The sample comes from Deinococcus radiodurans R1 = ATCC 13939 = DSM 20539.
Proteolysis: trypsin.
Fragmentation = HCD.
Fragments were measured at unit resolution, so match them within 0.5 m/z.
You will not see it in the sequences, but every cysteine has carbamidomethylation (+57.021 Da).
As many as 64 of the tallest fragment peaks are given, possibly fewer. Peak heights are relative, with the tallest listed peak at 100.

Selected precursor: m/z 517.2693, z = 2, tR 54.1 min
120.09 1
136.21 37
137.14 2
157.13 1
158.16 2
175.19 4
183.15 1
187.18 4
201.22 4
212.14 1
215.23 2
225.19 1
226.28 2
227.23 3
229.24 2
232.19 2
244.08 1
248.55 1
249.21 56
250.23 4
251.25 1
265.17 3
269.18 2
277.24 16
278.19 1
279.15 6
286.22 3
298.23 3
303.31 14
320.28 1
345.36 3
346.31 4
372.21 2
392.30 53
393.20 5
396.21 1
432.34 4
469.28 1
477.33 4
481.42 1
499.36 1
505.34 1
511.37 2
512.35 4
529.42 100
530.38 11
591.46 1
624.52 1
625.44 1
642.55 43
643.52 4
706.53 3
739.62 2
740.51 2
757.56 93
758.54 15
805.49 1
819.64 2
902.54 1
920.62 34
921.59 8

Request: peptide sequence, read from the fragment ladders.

At charge 2+, a precursor m/z of 517.2693 gives a neutral mass of 1032.524 Da.

y series, C-terminal end first, starting from the mass of water plus a proton (19.018):
y1 175.19: +156.17 = R
y? 303.31: +128.12 = a gap that could be K/Q, or A + G
y? 432.34: +129.03 = E
y? 529.42: +97.08 = P
y? 642.55: +113.13 = L/I
y? 757.56: +115.01 = D
y? 920.62: +163.06 = Y
End of the y ladder to MH+: 112.91 = L/I

b-ion series, N-terminus onward, starting at 1.007 (a proton):
b2 277.24: +276.23 = a gap that could be E + F, or E + M(+15.99), or L/I + Y
b3 392.30: +115.06 = D

Putting the steps together: LYDLPE[128.12]R. This is not a full sequence. Mass does not tell L from I, so L stands for either.

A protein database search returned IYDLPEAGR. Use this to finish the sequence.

128.12 Da is AG, whose residues add up to 128.059.
Calculated mass 1032.524 Da; observed 1032.524 Da.

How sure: 0.99
Interpreted peaks:
Imm-Y 136.21
y1 175.19
y2-NH3 215.23
a2 249.21
y5^2 265.17
b2 277.24
y3-NH3 286.22
y3 303.31
b3 392.30
b3 13C 393.20
y4 432.34
a4 477.33
y5-NH3 512.35
y5 529.42
y5 13C 530.38
y6 642.55
y6 13C 643.52
y7 757.56
y7 13C 758.54
y8 920.62
y8 13C 921.59